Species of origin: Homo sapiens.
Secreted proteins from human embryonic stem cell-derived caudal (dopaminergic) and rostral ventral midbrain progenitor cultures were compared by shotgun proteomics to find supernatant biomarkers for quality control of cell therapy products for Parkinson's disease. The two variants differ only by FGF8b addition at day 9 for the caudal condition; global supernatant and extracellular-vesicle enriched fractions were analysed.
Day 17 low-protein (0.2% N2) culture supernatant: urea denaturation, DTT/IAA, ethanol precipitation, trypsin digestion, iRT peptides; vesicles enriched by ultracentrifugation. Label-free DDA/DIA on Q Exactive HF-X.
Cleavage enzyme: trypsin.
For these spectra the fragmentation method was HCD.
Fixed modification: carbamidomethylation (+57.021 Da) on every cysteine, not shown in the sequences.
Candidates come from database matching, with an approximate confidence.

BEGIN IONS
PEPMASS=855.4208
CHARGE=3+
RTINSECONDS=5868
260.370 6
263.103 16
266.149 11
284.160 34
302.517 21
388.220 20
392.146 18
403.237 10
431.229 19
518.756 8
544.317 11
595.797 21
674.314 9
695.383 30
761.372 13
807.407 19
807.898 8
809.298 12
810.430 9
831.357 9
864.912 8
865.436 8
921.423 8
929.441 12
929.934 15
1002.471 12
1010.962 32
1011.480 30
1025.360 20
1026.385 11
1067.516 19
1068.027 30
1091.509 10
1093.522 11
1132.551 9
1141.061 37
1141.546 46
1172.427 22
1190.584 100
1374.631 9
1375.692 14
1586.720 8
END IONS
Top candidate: SPVFLYEDHTGKPGPEDYPLFR
Confidence: 0.99
Formula: C120H170N28O35 | Theoretical neutral mass: 2563.2383 Da | Mass error: +0.9 ppm | Share of listed intensity explained: 56% | Backbone bonds with an ion: 12 of 21 | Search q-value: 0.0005 | Protein's organism: Homo sapiens | Neutral mass: 2563.241 Da
Marked peaks: 1190.584 [y10], 1141.061 [y19(2+)], 284.160 [b3], 1010.962 [y17(2+)], 695.383 [y5], 595.797 [y10(2+)], 807.407 [y14(2+)], 431.229 [b4], 1067.516 [y18(2+)], 929.934 [y16(2+) 13C], 1375.692 [y12], 1002.471 [y17-17(2+)], 929.441 [y16(2+)], 266.149 [b3-18], 1093.522 [y9], 544.317 [b5], 1132.551 [y19-17(2+)], 810.430 [y6], 518.756 [y8(2+)], 864.912 [y15(2+)]